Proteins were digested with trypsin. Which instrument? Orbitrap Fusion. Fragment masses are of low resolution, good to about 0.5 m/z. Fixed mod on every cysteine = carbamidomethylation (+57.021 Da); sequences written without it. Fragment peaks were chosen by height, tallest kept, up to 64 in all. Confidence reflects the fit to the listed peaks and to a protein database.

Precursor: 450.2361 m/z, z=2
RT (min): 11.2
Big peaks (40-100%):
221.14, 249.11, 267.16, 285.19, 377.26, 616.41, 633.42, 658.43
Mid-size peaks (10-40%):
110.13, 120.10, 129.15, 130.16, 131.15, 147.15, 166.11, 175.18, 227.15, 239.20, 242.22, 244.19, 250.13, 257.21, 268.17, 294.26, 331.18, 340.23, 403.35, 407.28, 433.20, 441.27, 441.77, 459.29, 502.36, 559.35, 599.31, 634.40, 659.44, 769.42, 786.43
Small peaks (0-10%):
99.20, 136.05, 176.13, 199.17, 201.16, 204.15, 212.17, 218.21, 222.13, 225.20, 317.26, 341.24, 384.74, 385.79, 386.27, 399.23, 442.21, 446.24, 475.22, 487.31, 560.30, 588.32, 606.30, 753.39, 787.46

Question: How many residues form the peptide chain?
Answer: Its length is 7 residues.

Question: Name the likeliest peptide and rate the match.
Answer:
  EHPELFK | confident

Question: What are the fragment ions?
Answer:
m/z 110.13: immonium H
m/z 120.10: immonium F
m/z 129.15: y1-H2O
m/z 147.15: y1
m/z 239.20: a2
m/z 249.11: b2-H2O
m/z 267.16: b2
m/z 294.26: y2
m/z 317.26: y5++
m/z 407.28: y3
m/z 441.27: precursor-H2O++
m/z 475.22: b4-H2O
m/z 588.32: b5-H2O
m/z 606.30: b5
m/z 633.42: y5
m/z 634.40: y5 isotope
m/z 753.39: b6